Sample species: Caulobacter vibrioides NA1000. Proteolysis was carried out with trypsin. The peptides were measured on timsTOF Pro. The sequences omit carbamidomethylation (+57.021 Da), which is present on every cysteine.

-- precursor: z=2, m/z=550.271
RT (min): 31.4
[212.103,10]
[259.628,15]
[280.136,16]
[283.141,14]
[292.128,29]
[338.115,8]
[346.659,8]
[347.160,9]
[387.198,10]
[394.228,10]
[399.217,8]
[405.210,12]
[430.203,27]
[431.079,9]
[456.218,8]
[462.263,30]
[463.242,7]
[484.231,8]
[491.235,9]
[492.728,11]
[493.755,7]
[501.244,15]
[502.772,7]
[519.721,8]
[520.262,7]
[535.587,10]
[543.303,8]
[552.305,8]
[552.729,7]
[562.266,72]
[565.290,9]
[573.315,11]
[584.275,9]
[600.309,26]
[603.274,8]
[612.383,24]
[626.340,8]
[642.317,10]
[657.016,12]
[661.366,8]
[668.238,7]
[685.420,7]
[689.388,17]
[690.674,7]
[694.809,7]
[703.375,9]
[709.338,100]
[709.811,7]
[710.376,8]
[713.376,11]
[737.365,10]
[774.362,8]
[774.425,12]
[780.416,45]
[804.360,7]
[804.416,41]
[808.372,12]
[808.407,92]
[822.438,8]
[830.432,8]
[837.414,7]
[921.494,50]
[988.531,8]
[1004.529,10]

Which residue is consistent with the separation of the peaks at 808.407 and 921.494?
The gap comes to 113.087. The residue that fits is leucine or isoleucine (L/I), residue mass 113.084.

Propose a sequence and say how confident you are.
AHAPNAFVIC, near certain

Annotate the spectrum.
280.136 b3, 292.128 y2, 346.659 b7-NH3^2+, 463.242 a5, 491.235 b5, 562.266 b6, 709.338 b7, 780.416 a8, 808.407 b8, 921.494 b9

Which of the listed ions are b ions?
b3, b5, b6, b7, b8 and b9.

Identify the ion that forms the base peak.
m/z 709.338 = b7; the first 7 residues (AHAPNAF), charge 1+.

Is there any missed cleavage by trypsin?
Zero.